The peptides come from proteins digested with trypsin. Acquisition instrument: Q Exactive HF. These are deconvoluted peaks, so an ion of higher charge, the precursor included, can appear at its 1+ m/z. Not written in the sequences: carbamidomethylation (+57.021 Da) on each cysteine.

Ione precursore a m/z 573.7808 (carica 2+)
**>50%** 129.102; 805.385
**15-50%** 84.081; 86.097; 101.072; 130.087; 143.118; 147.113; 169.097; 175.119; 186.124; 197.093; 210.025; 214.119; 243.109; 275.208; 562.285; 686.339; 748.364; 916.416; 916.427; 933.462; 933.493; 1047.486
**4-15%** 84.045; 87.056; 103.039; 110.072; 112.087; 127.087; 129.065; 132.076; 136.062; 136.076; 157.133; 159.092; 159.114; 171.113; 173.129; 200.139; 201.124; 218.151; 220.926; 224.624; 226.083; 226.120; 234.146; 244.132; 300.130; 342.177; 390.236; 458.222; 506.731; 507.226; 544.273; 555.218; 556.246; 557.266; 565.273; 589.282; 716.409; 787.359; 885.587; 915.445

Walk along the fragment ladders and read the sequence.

Precursor neutral mass is 1145.547 Da (m/z 573.7808, charge state 2+).

Reading the y ions from the C-terminus, with water plus a proton (19.018) as the start:
y1 147.113: +128.095 = K
y2 275.208: +128.095 = K
y3 390.236: +115.028 = D
y5 562.285: +172.049 = a gap that could be D + G
y6 748.364: +186.079 = W
y7 805.385: +57.021 = G
y9 1047.486: +242.101 = a gap that could be N + Q
Between the last y ion and the whole peptide (MH+): 99.07 = V

b series, N-terminal end first, starting from the mass of a proton (1.007):
b2 214.119: +213.112 = a gap that could be G + R, or N + V
b3 342.177: +128.058 = Q

Between the cleavages of b 214.119 and y 1047.486, by the precursor mass: 114.04 = N

Putting the steps together: VNQGW[172.049]DKK. This is not a full sequence.

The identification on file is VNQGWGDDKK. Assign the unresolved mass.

GD accounts for the 172.049 gap (calc. 172.048).
Calculated mass 1145.547 Da; observed 1145.547 Da.

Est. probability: 99%
Annotation: y(1) = 147.11, y(2) = 275.21, y(3) = 390.24, y(5) = 562.29, y(6) = 748.36, y(7) = 805.39, y(9) = 1047.49, b(2) = 214.12, b(3) = 342.18, y(1)-H2O = 129.10, y(1)-NH3 = 130.09, y(5)-H2O = 544.27, y(8)-NH3 = 916.42, y(8)-H2O++ = 458.22, b(2)-NH3 = 197.09, a(2) = 186.12, prec-NH3++ = 565.27, internal NQ = 243.11, internal DK = 244.13, internal NQG = 300.13, imm. Q-NH3 = 84.05, imm. K-NH3 = 84.08, imm. N = 87.06, imm. Q = 101.07, imm. W = 159.09